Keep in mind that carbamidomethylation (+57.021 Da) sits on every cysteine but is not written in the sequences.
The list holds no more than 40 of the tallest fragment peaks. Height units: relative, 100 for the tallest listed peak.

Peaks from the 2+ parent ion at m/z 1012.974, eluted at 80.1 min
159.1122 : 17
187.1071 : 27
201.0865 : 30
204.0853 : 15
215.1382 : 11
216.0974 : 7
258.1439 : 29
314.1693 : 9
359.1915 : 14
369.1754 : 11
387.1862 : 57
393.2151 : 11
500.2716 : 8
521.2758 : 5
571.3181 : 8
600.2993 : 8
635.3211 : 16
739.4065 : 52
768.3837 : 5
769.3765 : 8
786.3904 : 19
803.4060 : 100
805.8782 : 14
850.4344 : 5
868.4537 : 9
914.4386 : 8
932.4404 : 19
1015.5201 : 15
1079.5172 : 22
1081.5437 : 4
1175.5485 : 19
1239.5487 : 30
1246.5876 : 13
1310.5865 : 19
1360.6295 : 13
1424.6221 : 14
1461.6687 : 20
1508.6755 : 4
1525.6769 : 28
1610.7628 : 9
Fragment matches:
159.1122 → a2
187.1071 → b2
201.0865 → internal AE
215.1382 → internal IT
216.0974 → internal TN
258.1439 → b3
314.1693 → internal AEI
359.1915 → a4
369.1754 → b4-H2O
387.1862 → b4
393.2151 → y3
500.2716 → b5
521.2758 → y4
571.3181 → y5-CH4SO
635.3211 → y5
739.4065 → y7-CH4SO
768.3837 → b8-H2O
769.3765 → b8-NH3
786.3904 → b8
803.4060 → y7
868.4537 → y8-CH4SO
914.4386 → y8-H2O
932.4404 → y8
1015.5201 → y9-CH4SO
1079.5172 → y9
1175.5485 → y10-CH4SO
1239.5487 → y10
1246.5876 → y11-CH4SO
1310.5865 → y11
1360.6295 → y12-CH4SO
1424.6221 → y12
1461.6687 → y13-CH4SO
1525.6769 → y13
Sequence: SVAEITNACFEPANQM(ox)VK
Assignment confidence: very strong
Molecular formula: C85H137N23O30S2
Calculated mass: 2023.9343 Da
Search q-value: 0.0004
Precursor neutral mass: 2023.933 Da
Order not fixed by the main ion series: S1-V2, P12-A13, M16-K18

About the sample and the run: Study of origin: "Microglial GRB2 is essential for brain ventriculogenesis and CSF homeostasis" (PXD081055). Source organism: Mus musculus. Experimental condition: material: whole brain; genotype: microglia-specific Grb2 knockout (Cx3cr1-Cre Grb2 fl/fl); health: hydrocephalus. The protease used was trypsin. Instrument: Q Exactive Plus; fragmentation: HCD.